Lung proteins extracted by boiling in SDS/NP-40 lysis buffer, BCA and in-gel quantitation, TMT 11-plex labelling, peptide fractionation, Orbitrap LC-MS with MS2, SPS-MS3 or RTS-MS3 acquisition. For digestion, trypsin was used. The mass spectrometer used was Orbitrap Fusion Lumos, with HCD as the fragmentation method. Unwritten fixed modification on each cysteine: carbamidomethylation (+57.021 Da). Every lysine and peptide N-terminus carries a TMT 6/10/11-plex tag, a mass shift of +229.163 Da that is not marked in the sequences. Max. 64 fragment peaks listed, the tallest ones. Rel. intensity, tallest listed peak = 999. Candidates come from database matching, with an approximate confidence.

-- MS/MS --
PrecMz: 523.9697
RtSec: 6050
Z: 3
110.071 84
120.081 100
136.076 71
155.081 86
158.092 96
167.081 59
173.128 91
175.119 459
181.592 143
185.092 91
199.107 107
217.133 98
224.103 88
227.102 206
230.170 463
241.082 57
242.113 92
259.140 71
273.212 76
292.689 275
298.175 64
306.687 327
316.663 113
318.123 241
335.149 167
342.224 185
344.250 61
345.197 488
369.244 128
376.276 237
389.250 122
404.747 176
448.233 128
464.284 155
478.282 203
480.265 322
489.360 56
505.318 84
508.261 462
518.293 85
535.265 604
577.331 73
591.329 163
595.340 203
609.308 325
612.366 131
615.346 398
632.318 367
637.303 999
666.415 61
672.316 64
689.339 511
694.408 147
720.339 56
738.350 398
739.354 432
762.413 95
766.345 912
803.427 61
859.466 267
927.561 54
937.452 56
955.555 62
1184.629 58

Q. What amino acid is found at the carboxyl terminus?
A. That is arginine (R).

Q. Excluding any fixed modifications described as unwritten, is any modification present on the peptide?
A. No modification to report.

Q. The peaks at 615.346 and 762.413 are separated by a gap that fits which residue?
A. The interval measures 147.067 and matches phenylalanine (F), residue mass 147.068.

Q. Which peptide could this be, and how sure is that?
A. {"RPEVPFPEITR": "firm, 99%"}

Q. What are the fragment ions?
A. imm(F) = 120.08, y1-NH3 = 158.09, y1 = 175.12, intact tag = 230.17, y2-NH3 = 259.14, b3-NH3++ = 298.18, b3++ = 306.69, y3 = 389.25, b5++ = 404.75, b6++ = 478.28, y4 = 518.29, b8++ = 591.33, b3-NH3 = 595.34, b3 = 612.37, y5 = 615.35, b4-NH3 = 694.41, y6 = 762.41, y7 = 859.47, a6 = 927.56, b6 = 955.56, y10 = 1184.63
Likely interfering peptide: DYEEIGPSICR/3 at m/z 523.26, with y2 = 335.15, y3 = 448.23, b2 = 508.26, y4 = 535.27, y5 = 632.32, b3 = 637.30, y6 = 689.34, b4 = 766.35